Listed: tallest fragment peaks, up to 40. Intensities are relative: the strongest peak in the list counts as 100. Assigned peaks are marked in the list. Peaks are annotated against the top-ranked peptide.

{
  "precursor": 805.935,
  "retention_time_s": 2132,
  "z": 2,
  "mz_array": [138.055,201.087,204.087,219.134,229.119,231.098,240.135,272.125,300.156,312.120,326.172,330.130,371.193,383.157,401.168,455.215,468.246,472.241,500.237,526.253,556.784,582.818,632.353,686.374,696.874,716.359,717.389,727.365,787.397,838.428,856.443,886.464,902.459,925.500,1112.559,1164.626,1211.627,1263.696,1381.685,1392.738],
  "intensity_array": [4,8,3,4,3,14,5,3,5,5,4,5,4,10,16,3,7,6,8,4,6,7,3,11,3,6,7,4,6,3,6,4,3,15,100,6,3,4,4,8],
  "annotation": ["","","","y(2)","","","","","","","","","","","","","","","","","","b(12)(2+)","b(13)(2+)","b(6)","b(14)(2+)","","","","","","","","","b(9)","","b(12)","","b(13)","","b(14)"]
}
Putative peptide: VVKTEEPAAPAAVEIS [fairly high]
Mods: none
Formula: C71H119N17O25
Monoisotopic mass: 1609.8563 Da
Protein match: Uncharacterized protein (LOC112275815, A9SVQ5)
Species: Physcomitrium patens
Residues whose order the peaks leave open: V1-E6, P7-A9, P10-A12, I15-S16
Looks chimeric with: EAEAVPEVAPEVESR (2+), giving 201.09: b(2), 330.13: b(3), 401.17: b(4), 500.24: b(5), 716.36: y(6), 787.40: y(7), 886.46: y(8), 1112.56: y(10), 1211.63: y(11)

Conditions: The sample was taken from Physcomitrium patens. Data were acquired on peptides that had not been treated with a protease. The fragmentation method was HCD, and the measurements were made on Q Exactive HF.